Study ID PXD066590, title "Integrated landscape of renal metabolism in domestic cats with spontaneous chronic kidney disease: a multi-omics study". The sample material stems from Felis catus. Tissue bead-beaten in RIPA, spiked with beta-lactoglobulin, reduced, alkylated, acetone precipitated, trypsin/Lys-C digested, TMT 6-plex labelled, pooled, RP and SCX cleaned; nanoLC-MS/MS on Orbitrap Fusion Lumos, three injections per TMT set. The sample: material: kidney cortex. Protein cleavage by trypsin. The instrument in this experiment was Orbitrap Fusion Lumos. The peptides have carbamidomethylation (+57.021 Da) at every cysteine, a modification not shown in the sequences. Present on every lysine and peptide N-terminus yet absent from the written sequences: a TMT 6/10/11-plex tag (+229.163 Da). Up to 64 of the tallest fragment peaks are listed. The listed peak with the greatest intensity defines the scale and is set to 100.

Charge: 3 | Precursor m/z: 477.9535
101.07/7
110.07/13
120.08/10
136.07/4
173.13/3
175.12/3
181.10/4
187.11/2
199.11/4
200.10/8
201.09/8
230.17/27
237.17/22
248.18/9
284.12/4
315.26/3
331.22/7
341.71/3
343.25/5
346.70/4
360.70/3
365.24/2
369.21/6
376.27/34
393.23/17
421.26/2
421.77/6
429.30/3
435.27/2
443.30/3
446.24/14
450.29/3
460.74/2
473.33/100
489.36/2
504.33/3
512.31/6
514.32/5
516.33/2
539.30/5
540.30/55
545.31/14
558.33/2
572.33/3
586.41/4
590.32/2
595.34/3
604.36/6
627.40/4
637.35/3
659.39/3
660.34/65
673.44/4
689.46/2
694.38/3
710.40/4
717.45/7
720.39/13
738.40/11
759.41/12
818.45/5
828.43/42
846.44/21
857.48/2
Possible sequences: {"TDVDVSLPK": "99%"}
Chemical formula: C58[13C]8H112N12[15N]2O20
Theoretical neutral mass: 1430.8386 Da
Error: +0.0 ppm
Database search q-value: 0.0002
Protein match: AHNAK nucleoprotein (AHNAK, A0ABI8ARF9)
Position in protein: 1516-1524
Species: Felis catus
Measured neutral mass: 1430.839 Da
Order not shown by the fragments: none
Peak labels:
- 473.33: y2
- 660.34: b4
- 828.43: b6-H2O
- 376.27: y1
- 230.17: cleaved tag
- 237.17: y2²⁺
- 846.44: b6
- 446.24: b2
- 545.31: b3
- 759.41: b5
- 331.22: b1
- 818.45: a6
- 673.44: y4
- 586.41: y3
- 187.11: internal VS
- 435.27: y6-H2O²⁺